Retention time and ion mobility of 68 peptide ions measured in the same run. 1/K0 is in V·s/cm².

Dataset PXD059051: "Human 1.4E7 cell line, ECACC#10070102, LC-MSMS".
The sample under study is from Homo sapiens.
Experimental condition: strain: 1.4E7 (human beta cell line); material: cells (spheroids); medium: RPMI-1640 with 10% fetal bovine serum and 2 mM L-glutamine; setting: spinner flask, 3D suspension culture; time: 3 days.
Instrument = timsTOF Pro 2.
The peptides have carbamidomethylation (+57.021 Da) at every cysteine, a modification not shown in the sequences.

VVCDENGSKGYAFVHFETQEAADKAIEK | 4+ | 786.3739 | 27.2 min | 0.979
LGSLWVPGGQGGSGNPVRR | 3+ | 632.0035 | 26.2 min | 0.878
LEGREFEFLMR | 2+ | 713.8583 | 33.1 min | 0.990
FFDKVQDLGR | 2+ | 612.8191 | 22.3 min | 0.909
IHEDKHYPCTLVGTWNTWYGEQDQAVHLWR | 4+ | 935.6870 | 35.5 min | 1.030
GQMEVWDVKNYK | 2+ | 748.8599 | 24.0 min | 1.057
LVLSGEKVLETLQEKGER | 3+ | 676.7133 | 32.7 min | 0.918
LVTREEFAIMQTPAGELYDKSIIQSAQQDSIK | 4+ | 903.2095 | 37.0 min | 1.088
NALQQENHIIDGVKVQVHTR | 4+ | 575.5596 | 22.6 min | 0.848
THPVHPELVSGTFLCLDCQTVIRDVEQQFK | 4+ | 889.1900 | 41.7 min | 1.061
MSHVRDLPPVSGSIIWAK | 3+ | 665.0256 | 30.2 min | 0.942
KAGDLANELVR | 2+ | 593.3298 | 18.6 min | 0.894
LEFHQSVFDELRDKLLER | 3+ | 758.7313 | 38.5 min | 0.953
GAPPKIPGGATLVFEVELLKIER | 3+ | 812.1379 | 41.8 min | 1.108
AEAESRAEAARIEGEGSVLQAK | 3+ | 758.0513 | 18.2 min | 0.973
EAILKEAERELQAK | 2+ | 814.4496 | 26.4 min | 1.101
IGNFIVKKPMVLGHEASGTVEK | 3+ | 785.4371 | 21.7 min | 1.013
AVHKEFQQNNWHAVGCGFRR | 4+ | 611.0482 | 14.9 min | 0.833
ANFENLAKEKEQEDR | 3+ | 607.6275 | 13.8 min | 0.845
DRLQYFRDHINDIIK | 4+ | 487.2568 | 32.8 min | 0.783
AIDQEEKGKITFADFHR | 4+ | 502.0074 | 20.8 min | 0.804
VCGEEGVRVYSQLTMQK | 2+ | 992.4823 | 25.2 min | 1.237
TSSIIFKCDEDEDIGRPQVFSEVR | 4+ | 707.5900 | 30.4 min | 0.934
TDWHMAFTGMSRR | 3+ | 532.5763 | 26.0 min | 0.803
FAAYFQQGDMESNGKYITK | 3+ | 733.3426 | 26.0 min | 0.945
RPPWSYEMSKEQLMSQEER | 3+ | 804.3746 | 25.2 min | 0.921
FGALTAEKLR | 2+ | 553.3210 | 18.5 min | 0.919
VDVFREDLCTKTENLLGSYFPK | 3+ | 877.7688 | 38.8 min | 0.976
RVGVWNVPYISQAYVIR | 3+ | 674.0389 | 37.2 min | 0.929
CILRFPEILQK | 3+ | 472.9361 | 34.5 min | 0.811
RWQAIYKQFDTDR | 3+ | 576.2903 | 22.4 min | 0.824
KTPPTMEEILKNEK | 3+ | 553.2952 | 21.8 min | 0.841
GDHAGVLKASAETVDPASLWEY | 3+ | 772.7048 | 35.5 min | 0.900
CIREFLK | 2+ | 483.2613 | 16.8 min | 0.839
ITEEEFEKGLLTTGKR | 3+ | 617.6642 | 27.1 min | 0.879
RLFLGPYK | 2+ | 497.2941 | 21.9 min | 0.826
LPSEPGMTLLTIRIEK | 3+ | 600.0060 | 36.5 min | 0.905
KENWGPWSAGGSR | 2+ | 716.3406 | 20.4 min | 0.941
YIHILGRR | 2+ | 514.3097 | 12.9 min | 0.861
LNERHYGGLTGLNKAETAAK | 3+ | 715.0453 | 13.5 min | 1.008
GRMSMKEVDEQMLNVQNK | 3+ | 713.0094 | 21.9 min | 0.884
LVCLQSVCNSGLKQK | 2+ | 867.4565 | 20.4 min | 1.138
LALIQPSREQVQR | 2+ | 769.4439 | 18.8 min | 1.059
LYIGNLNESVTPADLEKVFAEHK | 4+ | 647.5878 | 39.9 min | 0.895
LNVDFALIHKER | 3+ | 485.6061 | 27.0 min | 0.780
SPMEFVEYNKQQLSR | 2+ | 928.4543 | 26.4 min | 1.146
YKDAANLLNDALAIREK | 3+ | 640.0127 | 32.6 min | 0.914
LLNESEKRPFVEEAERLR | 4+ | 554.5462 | 22.3 min | 0.854
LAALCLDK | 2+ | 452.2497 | 21.8 min | 0.767
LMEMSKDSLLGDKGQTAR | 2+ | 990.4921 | 20.0 min | 1.170
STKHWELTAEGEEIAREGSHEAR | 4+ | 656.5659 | 20.8 min | 0.881
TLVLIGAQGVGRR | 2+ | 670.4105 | 24.4 min | 1.007
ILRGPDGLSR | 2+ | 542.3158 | 13.2 min | 0.862
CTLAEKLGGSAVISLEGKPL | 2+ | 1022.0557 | 35.6 min | 1.239
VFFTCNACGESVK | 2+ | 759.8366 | 22.3 min | 1.003
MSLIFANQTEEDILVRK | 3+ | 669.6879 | 35.5 min | 0.918
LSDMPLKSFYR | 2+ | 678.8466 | 27.7 min | 0.977
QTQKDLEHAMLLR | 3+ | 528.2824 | 20.9 min | 0.825
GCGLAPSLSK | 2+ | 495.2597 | 15.2 min | 0.808
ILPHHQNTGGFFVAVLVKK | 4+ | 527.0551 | 29.4 min | 0.841
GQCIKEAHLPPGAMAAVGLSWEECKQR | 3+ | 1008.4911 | 30.7 min | 1.227
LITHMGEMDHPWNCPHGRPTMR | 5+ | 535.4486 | 18.6 min | 0.848
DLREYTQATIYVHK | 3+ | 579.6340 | 24.9 min | 0.818
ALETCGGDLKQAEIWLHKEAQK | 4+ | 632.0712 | 31.6 min | 0.852
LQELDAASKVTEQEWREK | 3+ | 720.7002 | 23.8 min | 0.963
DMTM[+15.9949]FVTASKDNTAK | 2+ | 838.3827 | 20.0 min | 1.074
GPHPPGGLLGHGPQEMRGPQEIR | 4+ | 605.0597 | 19.8 min | 0.886
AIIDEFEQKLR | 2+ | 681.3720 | 32.5 min | 0.991